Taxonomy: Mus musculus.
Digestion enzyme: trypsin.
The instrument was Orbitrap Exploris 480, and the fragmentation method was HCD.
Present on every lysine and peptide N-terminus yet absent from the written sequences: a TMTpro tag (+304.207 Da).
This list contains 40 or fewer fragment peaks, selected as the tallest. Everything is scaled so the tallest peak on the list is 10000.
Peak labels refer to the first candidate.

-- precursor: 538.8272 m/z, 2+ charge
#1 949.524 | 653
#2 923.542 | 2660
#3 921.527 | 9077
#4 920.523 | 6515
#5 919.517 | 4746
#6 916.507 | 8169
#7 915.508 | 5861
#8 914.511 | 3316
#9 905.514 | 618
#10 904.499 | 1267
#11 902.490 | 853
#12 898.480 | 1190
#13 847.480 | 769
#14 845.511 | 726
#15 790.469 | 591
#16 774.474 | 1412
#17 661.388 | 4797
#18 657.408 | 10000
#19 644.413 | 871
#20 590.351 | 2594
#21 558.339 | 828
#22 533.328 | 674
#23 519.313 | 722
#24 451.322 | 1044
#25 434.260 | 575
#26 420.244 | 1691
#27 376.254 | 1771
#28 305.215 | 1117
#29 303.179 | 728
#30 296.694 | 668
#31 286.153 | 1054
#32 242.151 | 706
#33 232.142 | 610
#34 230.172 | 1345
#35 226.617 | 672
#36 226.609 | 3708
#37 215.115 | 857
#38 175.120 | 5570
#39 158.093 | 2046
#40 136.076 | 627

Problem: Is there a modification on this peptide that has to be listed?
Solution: No.

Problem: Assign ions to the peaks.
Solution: 175.120: y1 | 232.142: y2 | 303.179: y3 | 558.339: y6 | 657.408: y7 | 420.244: b1 | 519.313: b2 | 590.351: b3 | 661.388: b4 | 774.474: b5 | 845.511: b6 | 158.093: y1-NH3 | 215.115: y2-NH3 | 286.153: y3-NH3 | 242.151: VAA internal | 305.215: tag ion

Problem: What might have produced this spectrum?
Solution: DVAALAGR
P(correct): 99%

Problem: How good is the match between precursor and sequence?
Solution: The expected m/z is 538.8228, making the error +8.2 ppm.